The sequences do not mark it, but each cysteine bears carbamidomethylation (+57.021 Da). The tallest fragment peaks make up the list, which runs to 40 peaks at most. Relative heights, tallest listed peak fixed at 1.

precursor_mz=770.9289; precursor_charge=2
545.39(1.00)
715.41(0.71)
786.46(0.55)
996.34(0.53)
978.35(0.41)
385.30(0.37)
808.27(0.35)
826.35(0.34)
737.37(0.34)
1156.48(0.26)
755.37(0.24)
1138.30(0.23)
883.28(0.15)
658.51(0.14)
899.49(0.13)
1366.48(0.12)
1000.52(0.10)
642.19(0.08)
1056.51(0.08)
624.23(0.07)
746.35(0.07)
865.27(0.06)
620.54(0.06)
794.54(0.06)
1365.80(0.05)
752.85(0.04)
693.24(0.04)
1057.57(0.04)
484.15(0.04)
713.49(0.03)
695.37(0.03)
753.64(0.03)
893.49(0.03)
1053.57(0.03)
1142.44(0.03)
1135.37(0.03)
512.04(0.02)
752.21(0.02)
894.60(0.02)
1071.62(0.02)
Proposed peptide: AVLDAATIAGLCPLR
Confidence in the match: 99%
Formula: C67H117N19O20S
Precursor mass error: -0.7 ppm
Share of listed intensity explained: 84%
Protein's organism: Oryza sativa
Order not shown by the fragments: A1-D4, P13-L14
Peaks accounted for:
385.30 → y(3)
545.39 → y(4)
624.23 → b(7)-H2O
642.19 → b(7)
658.51 → y(5)
715.41 → y(6)
737.37 → b(8)-H2O
755.37 → b(8)
786.46 → y(7)
808.27 → b(9)-H2O
826.35 → b(9)
865.27 → b(10)-H2O
883.28 → b(10)
899.49 → y(8)
996.34 → b(11)
1000.52 → y(9)
1053.57 → y(10)-H2O
1071.62 → y(10)
1138.30 → b(12)-H2O
1142.44 → y(11)
1156.48 → b(12)
1366.48 → b(14)

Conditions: The specimen is from Oryza sativa. The peptides come from proteins digested with trypsin. For these measurements the instrument was LTQ Orbitrap. Fragment m/z values are accurate only to about 0.5.